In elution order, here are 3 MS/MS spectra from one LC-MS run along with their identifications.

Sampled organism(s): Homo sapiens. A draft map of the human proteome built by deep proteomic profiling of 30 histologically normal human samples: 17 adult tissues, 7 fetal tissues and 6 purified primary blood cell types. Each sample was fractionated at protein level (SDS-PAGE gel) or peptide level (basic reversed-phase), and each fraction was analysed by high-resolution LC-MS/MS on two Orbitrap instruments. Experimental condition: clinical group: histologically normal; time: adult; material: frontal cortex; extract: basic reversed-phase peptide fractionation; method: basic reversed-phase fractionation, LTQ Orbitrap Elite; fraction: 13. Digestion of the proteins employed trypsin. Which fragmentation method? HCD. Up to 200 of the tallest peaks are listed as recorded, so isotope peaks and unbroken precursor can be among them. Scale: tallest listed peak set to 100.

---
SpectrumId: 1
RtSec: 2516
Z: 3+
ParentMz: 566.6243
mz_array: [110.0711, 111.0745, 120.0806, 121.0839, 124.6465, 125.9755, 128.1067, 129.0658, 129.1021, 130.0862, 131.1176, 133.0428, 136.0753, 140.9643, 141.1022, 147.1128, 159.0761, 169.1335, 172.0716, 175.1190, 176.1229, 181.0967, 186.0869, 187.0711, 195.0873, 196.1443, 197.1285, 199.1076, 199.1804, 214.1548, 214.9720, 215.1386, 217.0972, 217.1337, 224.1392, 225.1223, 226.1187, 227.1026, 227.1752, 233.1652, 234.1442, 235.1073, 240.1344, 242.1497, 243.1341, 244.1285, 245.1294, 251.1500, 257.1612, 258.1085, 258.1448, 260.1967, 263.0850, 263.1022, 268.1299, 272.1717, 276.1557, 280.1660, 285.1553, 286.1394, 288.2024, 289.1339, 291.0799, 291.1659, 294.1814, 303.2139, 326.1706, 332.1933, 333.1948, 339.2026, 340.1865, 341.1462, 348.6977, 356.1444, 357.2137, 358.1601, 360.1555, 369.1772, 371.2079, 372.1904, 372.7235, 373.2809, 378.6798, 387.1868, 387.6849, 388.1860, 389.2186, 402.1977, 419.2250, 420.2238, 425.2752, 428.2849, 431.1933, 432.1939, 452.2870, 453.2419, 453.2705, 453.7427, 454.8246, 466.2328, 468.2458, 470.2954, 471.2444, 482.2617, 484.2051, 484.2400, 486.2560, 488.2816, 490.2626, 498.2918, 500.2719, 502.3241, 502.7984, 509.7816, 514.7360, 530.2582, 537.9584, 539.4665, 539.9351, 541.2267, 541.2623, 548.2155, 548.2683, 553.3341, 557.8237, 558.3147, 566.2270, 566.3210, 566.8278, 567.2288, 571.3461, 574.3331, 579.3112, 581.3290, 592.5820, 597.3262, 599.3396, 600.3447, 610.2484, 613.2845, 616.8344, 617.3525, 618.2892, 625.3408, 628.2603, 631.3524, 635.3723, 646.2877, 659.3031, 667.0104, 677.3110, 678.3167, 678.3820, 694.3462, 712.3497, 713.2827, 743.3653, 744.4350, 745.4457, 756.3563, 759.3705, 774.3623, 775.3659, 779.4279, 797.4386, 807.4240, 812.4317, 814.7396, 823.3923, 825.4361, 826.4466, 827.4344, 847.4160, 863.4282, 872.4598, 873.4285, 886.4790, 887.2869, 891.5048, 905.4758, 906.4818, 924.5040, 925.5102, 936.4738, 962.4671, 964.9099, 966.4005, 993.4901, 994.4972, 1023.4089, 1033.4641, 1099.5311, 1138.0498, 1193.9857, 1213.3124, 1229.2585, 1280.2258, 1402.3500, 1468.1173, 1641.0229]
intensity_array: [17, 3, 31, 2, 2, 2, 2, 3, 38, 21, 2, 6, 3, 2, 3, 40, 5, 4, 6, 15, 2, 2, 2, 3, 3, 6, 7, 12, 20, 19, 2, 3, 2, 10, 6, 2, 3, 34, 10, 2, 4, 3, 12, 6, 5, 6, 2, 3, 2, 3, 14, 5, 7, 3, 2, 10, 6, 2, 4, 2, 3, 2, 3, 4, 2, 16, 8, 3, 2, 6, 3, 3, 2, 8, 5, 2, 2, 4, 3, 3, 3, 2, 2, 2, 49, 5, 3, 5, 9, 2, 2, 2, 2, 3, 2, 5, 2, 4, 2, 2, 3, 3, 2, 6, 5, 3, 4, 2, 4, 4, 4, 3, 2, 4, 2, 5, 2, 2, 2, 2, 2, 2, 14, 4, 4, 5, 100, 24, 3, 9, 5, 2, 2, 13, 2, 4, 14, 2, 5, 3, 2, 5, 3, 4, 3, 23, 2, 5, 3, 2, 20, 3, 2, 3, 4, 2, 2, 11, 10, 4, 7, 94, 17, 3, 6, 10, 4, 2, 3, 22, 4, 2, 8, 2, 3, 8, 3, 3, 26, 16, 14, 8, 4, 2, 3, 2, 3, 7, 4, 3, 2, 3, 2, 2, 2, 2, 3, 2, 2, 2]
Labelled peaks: 774.3623 [y7]; 387.6849 [y7 2+]; 147.1128 [y1]; 129.1021 [y1-H2O]; 227.1026 [int PE]; 825.4361 [b7]; 130.0862 [y1-NH3]; 677.3110 [y6]; 775.3659 [y7 isotope]; 258.1448 [b2]; 599.3396 [b5]; 548.2683 [y5]; 581.3290 [b5-H2O]; 240.1344 [b2-H2O]; 199.1076 [int PE-CO]; 807.4240 [b7-H2O]; 419.2250 [y4]; 873.4285 [y8]; 356.1444 [int PEE]; 326.1706 [int VPE]; 924.5040 [b8]; 197.1285 [int VP]; 797.4386 [a7]; 482.2617 [b4-H2O]; 530.2582 [y5-H2O]; 402.1977 [y4-NH3]; 388.1860 [y7 2+ isotope]; 484.2051 [int PEEQ]; 571.3461 [a5]; 243.1341 [int EL]; 500.2719 [b4]; 925.5102 [b8 isotope]; 169.1335 [int VP-CO]; 291.1659 [y3]; 826.4466 [b7 isotope]; 712.3497 [y13-NH3 2+]; 369.1772 [b3-H2O]; 234.1442 [y2]; 756.3563 [y7-H2O]; 678.3167 [y6 isotope]; 628.2603 [int PEEQGS]; 659.3031 [y6-H2O]; 470.2954 [int KELV]; 1099.5311 [y10]; 258.1085 [int EQ]; 340.1865 [b6-NH3 2+]; 215.1386 [int EL-CO]; 378.6798 [y7-H2O 2+]; 541.2623 [y10-H2O 2+]; 541.2267 [int PEEQG]; 678.3820 [b6-H2O]; 186.0869 [int QG]; 387.1868 [b3]; 348.6977 [b6 2+]; 600.3447 [b5 isotope]; 225.1223 [int EL-H2O]
Suggested sequence: EKELVPEVPEEQGSK
Match confidence: 0.99
Explained intensity: 44% | Organism: Homo sapiens

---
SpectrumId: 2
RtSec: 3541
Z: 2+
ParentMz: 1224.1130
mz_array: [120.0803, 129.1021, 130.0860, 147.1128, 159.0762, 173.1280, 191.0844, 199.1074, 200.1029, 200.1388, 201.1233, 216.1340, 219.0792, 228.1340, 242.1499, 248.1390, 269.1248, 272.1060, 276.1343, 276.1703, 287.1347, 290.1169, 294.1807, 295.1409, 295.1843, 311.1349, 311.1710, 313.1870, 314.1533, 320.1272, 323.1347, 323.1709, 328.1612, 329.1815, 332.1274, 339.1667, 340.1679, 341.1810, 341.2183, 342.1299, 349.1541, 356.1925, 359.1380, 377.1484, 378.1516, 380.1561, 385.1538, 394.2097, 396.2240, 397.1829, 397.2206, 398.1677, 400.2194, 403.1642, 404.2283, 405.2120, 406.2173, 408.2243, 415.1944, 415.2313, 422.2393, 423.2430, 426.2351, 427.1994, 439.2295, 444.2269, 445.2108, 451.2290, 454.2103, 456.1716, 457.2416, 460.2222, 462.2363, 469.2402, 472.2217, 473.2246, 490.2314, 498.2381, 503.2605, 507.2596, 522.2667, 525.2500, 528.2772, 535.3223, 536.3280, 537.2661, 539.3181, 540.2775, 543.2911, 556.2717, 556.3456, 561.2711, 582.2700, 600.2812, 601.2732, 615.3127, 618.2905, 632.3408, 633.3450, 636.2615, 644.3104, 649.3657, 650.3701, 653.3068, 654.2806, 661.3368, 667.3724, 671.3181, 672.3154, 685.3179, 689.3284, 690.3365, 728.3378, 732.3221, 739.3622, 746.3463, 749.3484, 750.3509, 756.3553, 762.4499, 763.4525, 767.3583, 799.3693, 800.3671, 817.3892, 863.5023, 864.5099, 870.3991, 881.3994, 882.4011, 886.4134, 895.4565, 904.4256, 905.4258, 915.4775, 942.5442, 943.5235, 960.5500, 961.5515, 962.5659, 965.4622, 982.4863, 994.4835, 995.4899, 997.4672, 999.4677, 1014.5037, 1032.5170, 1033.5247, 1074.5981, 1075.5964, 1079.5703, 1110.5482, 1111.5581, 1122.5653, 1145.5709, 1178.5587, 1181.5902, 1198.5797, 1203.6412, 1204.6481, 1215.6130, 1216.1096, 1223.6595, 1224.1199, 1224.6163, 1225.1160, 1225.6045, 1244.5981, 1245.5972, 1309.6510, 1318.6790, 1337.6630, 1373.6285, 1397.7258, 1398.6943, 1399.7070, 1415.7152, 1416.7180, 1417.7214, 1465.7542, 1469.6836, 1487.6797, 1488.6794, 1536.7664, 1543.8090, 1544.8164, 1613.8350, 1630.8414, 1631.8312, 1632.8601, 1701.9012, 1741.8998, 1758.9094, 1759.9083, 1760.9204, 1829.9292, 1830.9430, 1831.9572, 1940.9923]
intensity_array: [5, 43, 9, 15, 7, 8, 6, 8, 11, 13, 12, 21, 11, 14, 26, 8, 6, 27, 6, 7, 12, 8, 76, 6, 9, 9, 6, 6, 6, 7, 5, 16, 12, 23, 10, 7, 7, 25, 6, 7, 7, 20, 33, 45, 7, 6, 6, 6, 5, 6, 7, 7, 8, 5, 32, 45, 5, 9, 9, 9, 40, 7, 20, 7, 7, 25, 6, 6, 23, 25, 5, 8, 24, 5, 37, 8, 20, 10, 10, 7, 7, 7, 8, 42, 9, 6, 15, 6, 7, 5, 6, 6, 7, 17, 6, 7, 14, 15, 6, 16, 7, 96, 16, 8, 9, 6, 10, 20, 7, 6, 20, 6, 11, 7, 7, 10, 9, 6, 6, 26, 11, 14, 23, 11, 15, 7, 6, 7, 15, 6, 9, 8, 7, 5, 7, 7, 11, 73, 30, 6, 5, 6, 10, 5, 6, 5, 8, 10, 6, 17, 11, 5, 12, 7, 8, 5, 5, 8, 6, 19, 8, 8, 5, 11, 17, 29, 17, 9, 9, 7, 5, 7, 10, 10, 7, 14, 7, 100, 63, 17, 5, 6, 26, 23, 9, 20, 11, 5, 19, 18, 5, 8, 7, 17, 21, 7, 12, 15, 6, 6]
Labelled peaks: 1415.7152 [y12]; 649.3657 [y5]; 294.1807 [y2]; 960.5500 [y8]; 1416.7180 [y12 isotope]; 405.2120 [y3-NH3]; 377.1484 [b4]; 129.1021 [y1-H2O]; 535.3223 [y4]; 422.2393 [y3]; 472.2217 [b5-H2O]; 359.1380 [b4-H2O]; 404.2283 [y3-H2O]; 961.5515 [y8 isotope]; 1224.6163 [prec 2+ isotope]; 272.1060 [b3-H2O]; 1487.6797 [b15]; 242.1499 [int LQ]; 762.4499 [y6]; 341.1810 [int KPD]; 456.1716 [int PDEN]; 462.2363 [a5]; 329.1815 [int SLQ]; 1488.6794 [b15 isotope]; 799.3693 [b9-H2O]; 1759.9083 [y16 isotope]; 216.1340 [int SK]; 490.2314 [b5]; 1543.8090 [y13]; 671.3181 [b7-H2O]; 356.1925 [int NLQ]; 426.2351 [int NPTI]; 689.3284 [b7]; 1630.8414 [y14]; 1203.6412 [y10]; 1631.8312 [y14 isotope]; 1225.1160 [prec 2+ 2nd isotope]; 1224.1199 [prec 2+]; 600.2812 [b6-H2O]; 1417.7214 [y12 2nd isotope]; 1758.9094 [y16]; 1074.5981 [y9]; 650.3701 [y5 isotope]; 1830.9430 [y17 isotope]; 539.3181 [int PTINL]; 147.1128 [y1]; 817.3892 [b9]; 632.3408 [y5-NH3]; 1398.6943 [y12-NH3]; 618.2905 [b6]; 228.1340 [int IN]; 200.1388 [int IN-CO]; 1829.9292 [y17]; 287.1347 [int AGAS]; 201.1233 [int SL]; 328.1612 [int QAGA]; 728.3378 [b8-H2O]; 219.0792 [int MS]; 1544.8164 [y13 isotope]; 1075.5964 [y9 isotope]; 943.5235 [y8-NH3]; 763.4525 [y6 isotope]; 800.3671 [b9-H2O isotope]; 200.1029 [int QA]; 746.3463 [b8]; 503.2605 [int NLQF]; 667.3724 [int PTINLQ]; 1373.6285 [b14]; 1032.5170 [b11]; 130.0860 [y1-NH3]; 295.1843 [y2 isotope]; 1244.5981 [b13]; 886.4134 [b10-H2O]; 536.3280 [y4 isotope]; 290.1169 [b3]; 400.2194 [int SLQA]; 460.2222 [int MSLQ]; 1204.6481 [y10 isotope]; 248.1390 [int QF-CO]; 473.2246 [b5-H2O isotope]; 199.1074 [int PT]; 1014.5037 [b11-H2O]; 173.1280 [int SL-CO]; 1215.6130 [prec-NH3 2+]; 276.1703 [y2-H2O]; 342.1299 [int PDE]; 1399.7070 [y12-NH3 isotope]; 863.5023 [y7]; 320.1272 [int TMS]; 915.4775 [y17 2+]; 1760.9204 [y16 2nd isotope]; 672.3154 [b7-H2O isotope]; 904.4256 [b10]; 349.1541 [a4]; 378.1516 [b4 isotope]; 1245.5972 [b13 isotope]; 423.2430 [y3 isotope]; 159.0762 [b2]; 942.5442 [y8-H2O]; 661.3368 [a7]; 276.1343 [int QF]; 1033.5247 [b11 isotope]; 313.1870 [int LQA]; 690.3365 [b7 isotope]; 341.2183 [int INL]; 311.1710 [int SLQ-H2O]; 191.0844 [int MS-CO]; 1831.9572 [y17 2nd isotope]; 864.5099 [y7 isotope]; 633.3450 [y5-NH3 isotope]; 406.2173 [y3-NH3 isotope]; 120.0803 [imm(F)]; 1079.5703 [y20 2+]; 1216.1096 [prec-NH3 2+ isotope]; 905.4258 [b10 isotope]
Suggested sequence: GTMSLQAGASKPDENPTINLQFK
Match confidence: 0.99
Explained intensity: 75% | Organism: Homo sapiens

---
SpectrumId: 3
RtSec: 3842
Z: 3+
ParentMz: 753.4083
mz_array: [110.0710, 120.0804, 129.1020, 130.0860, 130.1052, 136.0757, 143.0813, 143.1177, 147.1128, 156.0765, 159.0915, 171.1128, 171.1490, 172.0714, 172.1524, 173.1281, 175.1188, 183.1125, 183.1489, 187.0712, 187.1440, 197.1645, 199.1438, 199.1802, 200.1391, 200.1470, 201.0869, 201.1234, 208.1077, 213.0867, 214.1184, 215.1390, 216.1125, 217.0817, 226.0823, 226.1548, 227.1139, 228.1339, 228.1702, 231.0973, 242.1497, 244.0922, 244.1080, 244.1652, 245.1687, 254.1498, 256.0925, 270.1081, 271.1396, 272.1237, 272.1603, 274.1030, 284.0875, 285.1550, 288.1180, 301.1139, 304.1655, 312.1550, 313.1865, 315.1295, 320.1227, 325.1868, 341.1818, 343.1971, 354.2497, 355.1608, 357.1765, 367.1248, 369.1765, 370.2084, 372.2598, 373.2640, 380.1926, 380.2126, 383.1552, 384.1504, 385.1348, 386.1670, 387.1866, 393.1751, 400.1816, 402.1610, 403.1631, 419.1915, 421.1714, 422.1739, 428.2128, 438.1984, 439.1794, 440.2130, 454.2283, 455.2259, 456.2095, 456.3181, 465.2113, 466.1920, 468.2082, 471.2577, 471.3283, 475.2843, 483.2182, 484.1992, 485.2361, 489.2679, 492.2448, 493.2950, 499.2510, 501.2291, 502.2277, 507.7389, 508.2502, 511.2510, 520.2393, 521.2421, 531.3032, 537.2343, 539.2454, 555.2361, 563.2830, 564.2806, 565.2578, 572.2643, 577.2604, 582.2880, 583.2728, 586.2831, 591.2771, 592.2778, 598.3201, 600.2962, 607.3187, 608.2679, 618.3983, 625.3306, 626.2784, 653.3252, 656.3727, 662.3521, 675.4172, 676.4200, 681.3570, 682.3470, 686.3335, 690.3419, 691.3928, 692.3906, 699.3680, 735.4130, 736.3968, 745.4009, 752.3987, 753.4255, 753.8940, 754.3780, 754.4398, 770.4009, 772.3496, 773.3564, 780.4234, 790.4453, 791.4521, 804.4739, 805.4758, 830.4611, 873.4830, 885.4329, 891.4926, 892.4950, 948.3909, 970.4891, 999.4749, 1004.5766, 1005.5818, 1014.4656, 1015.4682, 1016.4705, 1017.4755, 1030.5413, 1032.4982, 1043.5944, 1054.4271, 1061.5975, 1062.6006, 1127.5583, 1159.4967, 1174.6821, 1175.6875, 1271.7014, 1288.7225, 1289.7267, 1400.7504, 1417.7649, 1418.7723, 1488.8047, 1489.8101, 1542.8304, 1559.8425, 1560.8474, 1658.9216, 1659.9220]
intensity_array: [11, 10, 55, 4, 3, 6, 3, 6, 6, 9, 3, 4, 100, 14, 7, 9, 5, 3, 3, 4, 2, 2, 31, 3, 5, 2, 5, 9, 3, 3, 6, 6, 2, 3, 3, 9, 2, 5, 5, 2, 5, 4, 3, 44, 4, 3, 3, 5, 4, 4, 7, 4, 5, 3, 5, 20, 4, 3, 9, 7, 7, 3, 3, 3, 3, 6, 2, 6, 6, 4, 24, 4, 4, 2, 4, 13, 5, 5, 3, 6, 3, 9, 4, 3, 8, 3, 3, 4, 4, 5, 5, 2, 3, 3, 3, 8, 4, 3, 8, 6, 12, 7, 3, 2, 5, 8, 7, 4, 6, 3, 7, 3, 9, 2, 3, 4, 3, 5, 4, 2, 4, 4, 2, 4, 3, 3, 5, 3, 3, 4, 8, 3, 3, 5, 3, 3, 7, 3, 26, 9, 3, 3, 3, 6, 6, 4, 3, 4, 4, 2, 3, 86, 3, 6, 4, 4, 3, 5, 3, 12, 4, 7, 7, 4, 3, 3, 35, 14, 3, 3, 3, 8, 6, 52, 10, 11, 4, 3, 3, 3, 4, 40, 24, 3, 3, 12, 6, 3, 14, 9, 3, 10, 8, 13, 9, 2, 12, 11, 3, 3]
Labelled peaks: 171.1490 [a2]; 129.1020 [y1-H2O]; 244.1652 [y2]; 1061.5975 [y10]; 891.4926 [y8]; 199.1438 [b2]; 675.4172 [y6]; 372.2598 [y3]; 1062.6006 [y10 isotope]; 301.1139 [int NGE]; 172.0714 [int NG]; 1288.7225 [y12]; 892.4950 [y8 isotope]; 1488.8047 [y14]; 1559.8425 [y15]; 1174.6821 [y11]; 790.4453 [y7]; 1560.8474 [y15 isotope]; 120.0804 [imm(F)]; 1417.7649 [y13]; 1289.7267 [y12 isotope]; 226.1548 [y2-H2O]; 402.1610 [int NGET]; 173.1281 [int TV-CO]; 313.1865 [b3]; 1489.8101 [y14 isotope]; 676.4200 [y6 isotope]; 201.1234 [int TV]; 471.3283 [y4]; 421.1714 [int TN(deam)GF]; 1004.5766 [y9]; 1418.7723 [y13 isotope]; 315.1295 [int AEN]; 499.2510 [b5]; 272.1603 [int TVA]; 172.1524 [a2 isotope]; 320.1227 [int N(deam)GF]; 147.1128 [y1]; 214.1184 [int VN]; 1175.6875 [y11 isotope]; 215.1390 [int IT]; 143.1177 [int VA-CO]; 1005.5818 [y9 isotope]; 386.1670 [int AAEN]; 201.0869 [int AE]; 270.1081 [int GET-H2O]; 200.1391 [int NL-CO]; 228.1702 [int VK]; 242.1497 [int VAA]; 228.1339 [int NL]; 288.1180 [int GET]; 373.2640 [y3 isotope]; 304.1655 [int GFV]; 582.2880 [b6-H2O]; 187.0712 [int GE]; 171.1128 [int VA]; 244.0922 [int EN]; 272.1237 [int AAE]; 770.4009 [b8]; 736.3968 [y14-NH3 2+]; 274.1030 [int TN(deam)G]; 403.1631 [int NGET isotope]; 791.4521 [y7 isotope]; 600.2962 [b6]; 370.2084 [b4]; 271.1396 [int VNG]; 245.1687 [y2 isotope]; 130.0860 [y1-NH3]; 1043.5944 [y10-H2O]; 419.1915 [int N(deam)GFV]; 699.3680 [b7]; 618.3983 [y5]; 1400.7504 [y13-NH3]; 354.2497 [y3-H2O]; 400.1816 [int VNGE]; 1030.5413 [y20 2+]; 213.0867 [int ET-H2O]; 681.3570 [b7-H2O]; 471.2577 [a5]; 387.1866 [int GETV]; 285.1550 [int NLG]; 254.1498 [int TVA-H2O]; 780.4234 [y15 2+]; 226.0823 [int EN-H2O]; 873.4830 [y8-H2O]; 343.1971 [int TVAA]; 1271.7014 [y12-NH3]; 970.4891 [b10]; 217.0817 [int TN(deam)]; 256.0925 [int TN(deam)G-H2O]; 428.2128 [int AENL]; 183.1125 [int TV-H2O]; 422.1739 [int TN(deam)GF isotope]; 130.1052 [y1-H2O isotope]; 1658.9216 [y16]; 143.0813 [int AA]; 1659.9220 [y16 isotope]; 531.3032 [y10 2+]; 583.2728 [b6-NH3]; 231.0973 [int ET]; 357.1765 [int ENL]; 187.1440 [int IT-CO]; 200.1470 [b2 isotope]
Suggested sequence: VVNGETVAAENLGITN(deam)GFVKPK
Match confidence: 0.99
Explained intensity: 62% | Organism: Homo sapiens